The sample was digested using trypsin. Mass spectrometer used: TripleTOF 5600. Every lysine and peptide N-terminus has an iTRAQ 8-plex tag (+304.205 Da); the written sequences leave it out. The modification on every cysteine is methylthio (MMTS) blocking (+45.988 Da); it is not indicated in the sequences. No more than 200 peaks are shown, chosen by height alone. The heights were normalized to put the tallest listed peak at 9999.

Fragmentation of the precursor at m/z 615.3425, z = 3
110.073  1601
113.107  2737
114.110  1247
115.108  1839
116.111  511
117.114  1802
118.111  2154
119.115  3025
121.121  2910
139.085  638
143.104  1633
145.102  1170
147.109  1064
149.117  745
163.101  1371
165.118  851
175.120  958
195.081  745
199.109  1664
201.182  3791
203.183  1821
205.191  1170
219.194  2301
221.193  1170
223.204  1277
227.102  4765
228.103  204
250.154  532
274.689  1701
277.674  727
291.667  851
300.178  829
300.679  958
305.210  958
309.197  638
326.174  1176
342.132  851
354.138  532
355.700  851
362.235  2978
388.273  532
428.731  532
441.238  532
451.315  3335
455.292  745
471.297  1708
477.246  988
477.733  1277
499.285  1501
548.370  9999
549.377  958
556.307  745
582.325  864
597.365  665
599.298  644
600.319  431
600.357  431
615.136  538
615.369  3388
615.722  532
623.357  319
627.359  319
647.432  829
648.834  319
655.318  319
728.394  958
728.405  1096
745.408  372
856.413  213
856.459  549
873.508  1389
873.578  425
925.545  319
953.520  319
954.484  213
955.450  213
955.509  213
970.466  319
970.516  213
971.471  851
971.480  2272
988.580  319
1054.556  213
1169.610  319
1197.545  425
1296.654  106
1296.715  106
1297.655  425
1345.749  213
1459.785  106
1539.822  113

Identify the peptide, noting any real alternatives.
GHTQQDPEVPK
Match confidence: 99%

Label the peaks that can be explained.
imm H at 110.073, tag reporter at 113.107, tag reporter at 114.110, tag reporter at 115.108, tag reporter at 116.111, tag reporter at 117.114, tag reporter at 118.111, tag reporter at 119.115, tag reporter at 121.121, internal PE-CO at 199.109, internal PE at 227.102, internal PE+i at 228.103, b2^2 at 250.154, y2^2 at 274.689, b3-H2O^2 at 291.667, b3^2 at 300.679, internal PEV at 326.174, internal DPE at 342.132, b4-H2O^2 at 355.700, b1 at 362.235, b5^2 at 428.731, y1 at 451.315, a2 at 471.297, b6-H2O^2 at 477.246, b6-NH3^2 at 477.733, b2 at 499.285, y2 at 548.370, y2+i at 549.377, b3-H2O at 582.325, b8^2 at 599.298, y3 at 647.432, b9^2 at 648.834, b4 at 728.394, b5 at 856.459, b6 at 971.480, y6 at 988.580, b9 at 1296.654, y9 at 1345.749

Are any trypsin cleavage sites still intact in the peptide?
No, none.

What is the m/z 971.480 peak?
m/z 971.480 represents b6, namely the first 6 residues (GHTQQD), charge 1+.

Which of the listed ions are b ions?
b1, b2, b3, b4, b5, b6, b8 and b9.